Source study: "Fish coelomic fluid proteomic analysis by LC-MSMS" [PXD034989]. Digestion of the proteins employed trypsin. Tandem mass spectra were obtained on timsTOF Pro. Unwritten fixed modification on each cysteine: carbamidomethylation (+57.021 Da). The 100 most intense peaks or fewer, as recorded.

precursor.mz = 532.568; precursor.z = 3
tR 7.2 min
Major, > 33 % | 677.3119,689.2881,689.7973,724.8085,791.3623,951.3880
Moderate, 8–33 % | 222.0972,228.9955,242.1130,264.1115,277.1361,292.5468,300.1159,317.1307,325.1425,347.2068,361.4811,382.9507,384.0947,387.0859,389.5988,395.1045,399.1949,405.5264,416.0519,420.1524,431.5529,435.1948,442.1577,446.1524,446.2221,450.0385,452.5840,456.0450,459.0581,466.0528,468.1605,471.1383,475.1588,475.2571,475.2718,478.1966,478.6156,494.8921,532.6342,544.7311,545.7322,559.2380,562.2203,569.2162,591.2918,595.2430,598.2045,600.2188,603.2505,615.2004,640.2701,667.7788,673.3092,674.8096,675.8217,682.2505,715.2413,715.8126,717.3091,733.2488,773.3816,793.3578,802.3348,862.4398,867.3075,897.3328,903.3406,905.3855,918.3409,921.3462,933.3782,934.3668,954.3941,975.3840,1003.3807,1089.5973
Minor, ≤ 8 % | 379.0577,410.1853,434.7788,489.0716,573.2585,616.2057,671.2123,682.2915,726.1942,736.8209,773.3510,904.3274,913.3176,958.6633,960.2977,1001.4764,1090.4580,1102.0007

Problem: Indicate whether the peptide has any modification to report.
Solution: Modifications to report: none.

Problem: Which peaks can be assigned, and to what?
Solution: 347.21: y3 | 475.26: y4 | 677.31: y6 | 791.36: y7 | 951.39: y8 | 544.73: y9²⁺ | 595.24: y10²⁺ | 689.29: y12²⁺ | 724.81: y13²⁺ | 573.26: y5-NH3 | 773.35: y7-H2O | 933.38: y8-H2O | 934.37: y8-NH3 | 715.81: y13-H2O²⁺

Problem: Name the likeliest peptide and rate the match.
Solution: FATSTHCNSDQTAR, 0.99

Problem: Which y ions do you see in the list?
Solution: y3, y4, y6, y7, y8, y9, y10, y12 and y13.

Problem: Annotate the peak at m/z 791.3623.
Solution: m/z 791.3623 is labelled y7, which refers to the last 7 residues (NSDQTAR), charge 1+.

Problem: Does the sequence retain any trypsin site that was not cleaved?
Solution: The peptide contains none.

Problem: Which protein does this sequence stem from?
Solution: Rhamnose-binding lectin (LOC113040883, A0A6P6JAL9, Carassius auratus), residues 412 to 425; the same sequence is also encoded elsewhere (other genes: 2).